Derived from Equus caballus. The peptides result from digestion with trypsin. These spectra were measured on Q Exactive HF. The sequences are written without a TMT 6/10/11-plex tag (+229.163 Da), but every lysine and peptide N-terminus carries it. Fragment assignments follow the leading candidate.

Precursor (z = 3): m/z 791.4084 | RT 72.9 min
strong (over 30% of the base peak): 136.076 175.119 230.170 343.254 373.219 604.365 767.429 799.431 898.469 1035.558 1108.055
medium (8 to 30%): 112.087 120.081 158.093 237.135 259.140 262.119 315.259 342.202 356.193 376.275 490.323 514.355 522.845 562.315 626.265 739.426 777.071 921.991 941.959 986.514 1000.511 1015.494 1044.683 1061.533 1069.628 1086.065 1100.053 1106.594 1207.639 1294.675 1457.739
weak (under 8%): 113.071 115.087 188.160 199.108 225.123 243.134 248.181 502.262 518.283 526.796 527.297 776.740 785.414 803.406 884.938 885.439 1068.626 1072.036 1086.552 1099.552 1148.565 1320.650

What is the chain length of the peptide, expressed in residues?
The peptide has 18 residues.

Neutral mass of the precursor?
Neutral mass = 3 × (m/z − 1.00728) = 2371.203 Da.

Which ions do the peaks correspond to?
cleaved tag = 230.170; immonium Y = 136.076; y1 = 175.119; y3 = 373.219; b4 = 767.429; b5 = 898.469; y7 = 799.431; b3 = 604.365; b1 = 343.254; y9-NH3 = 1035.558; a1 = 315.259; y3-NH3 = 356.193; b15++ = 1000.511; y17++ = 1015.494; y12-NH3 = 1294.675; b2 = 490.323; y16++ = 941.959; y13-NH3 = 1457.739; y10-NH3 = 1106.594; b6 = 1061.533; internal-FN = 262.119; y10++ = 562.315; immonium F = 120.081; y1-NH3 = 158.093; b17++ isotope = 1100.053; y2-NH3 = 259.140; immonium R-NH3 = 112.087; a4 = 739.426; y11-NH3 = 1207.639; y9++ isotope = 527.297; precursor-H2O+++ = 785.414; y15++ isotope = 885.439; internal-LE = 243.134; y9++ = 526.796; internal-PT = 199.108; b7 = 1148.565; b17++ = 1099.552; y4 = 502.262; y15++ = 884.938; internal-LE-H2O = 225.123; y14++ = 803.406; y9-NH3++ = 518.283; b9 = 1320.650

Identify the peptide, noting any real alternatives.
{"LFNYMYSTAPRPSLEPTR": "99%"}

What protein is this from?
Protein-serine/threonine kinase (PDK3, A0A9L0RJ45), residues 300 to 317 (not unique: other genes encoding it, 1).

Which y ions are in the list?
y1, y3, y4, y7, y9, y10, y14, y15, y16 and y17.

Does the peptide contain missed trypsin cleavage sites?
No, none.

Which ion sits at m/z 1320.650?
Peak at m/z 1320.650, assigned b9: the first 9 residues (LFNYMYSTA), charge 1+.